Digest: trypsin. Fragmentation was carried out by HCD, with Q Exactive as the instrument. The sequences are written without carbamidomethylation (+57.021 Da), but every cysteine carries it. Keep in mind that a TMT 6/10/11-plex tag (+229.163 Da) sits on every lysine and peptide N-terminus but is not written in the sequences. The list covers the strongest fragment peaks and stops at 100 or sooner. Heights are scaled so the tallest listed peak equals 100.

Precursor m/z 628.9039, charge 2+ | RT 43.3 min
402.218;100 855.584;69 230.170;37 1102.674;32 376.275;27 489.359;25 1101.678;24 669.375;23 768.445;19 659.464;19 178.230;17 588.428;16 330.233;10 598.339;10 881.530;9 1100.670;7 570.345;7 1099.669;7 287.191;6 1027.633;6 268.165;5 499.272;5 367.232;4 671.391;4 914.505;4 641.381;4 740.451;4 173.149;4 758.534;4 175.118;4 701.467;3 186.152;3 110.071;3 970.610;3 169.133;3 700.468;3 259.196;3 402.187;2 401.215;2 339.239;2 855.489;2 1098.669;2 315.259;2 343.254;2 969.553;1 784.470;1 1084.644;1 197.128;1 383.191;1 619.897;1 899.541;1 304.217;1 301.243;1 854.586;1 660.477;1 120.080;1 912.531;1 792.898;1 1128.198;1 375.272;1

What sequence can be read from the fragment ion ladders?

The precursor ion (m/z 628.9039, charge 2+) has a neutral mass of 1255.793 Da.

y series from the C-terminal end, starting value H2O + H+ (19.018):
y1 376.275: +357.257 = K(+229.16)
y2 489.359: +113.084 = L/I
y3 588.428: +99.069 = V
y4 659.464: +71.036 = A
y5 758.534: +99.070 = V
y6 855.584: +97.050 = P
y7 970.610: +115.026 = D
Spacing between the final y ion and MH+: 286.19 = G with the terminal +229.16

For the b series, read from the N-terminus and start from a proton (1.007):
b1 287.191: +286.184 = G with the terminal +229.16
b2 402.218: +115.027 = D
b3 499.272: +97.054 = P
b4 598.339: +99.067 = V
b5 669.375: +71.036 = A
b6 768.445: +99.070 = V
b7 881.530: +113.085 = L/I
Last b ion to whole peptide (MH+, less water): 357.26 = K(+229.16)

The matching sequence is GDPVAVLK, which has a calculated mass of 1255.791 Da. The masses do not tell L from I, so that choice is not read from the ladders.

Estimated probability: 0.99
Identified fragments: 169.133 = int. PV-CO | 197.128 = int. PV | 230.170 = tag ion | 259.196 = a1 | 268.165 = int. PVA | 287.191 = b1 | 330.233 = y4^2 | 367.232 = int. PVAV | 376.275 = y1 | 383.191 = int. DPVA | 402.218 = b2 | 489.359 = y2 | 499.272 = b3 | 570.345 = a4 | 588.428 = y3 | 598.339 = b4 | 619.897 = precursor-H2O^2 | 641.381 = a5 | 659.464 = y4 | 669.375 = b5 | 740.451 = a6 | 758.534 = y5 | 768.445 = b6 | 855.584 = y6 | 881.530 = b7 | 970.610 = y7
Likely co-fragmented peptide: LAQELQGIR, charge 2, m/z 628.88; its peaks: 175.118 = y1 | 671.391 = b4 | 784.470 = b5 | 912.531 = b6 | 914.505 = y8 | 969.553 = b7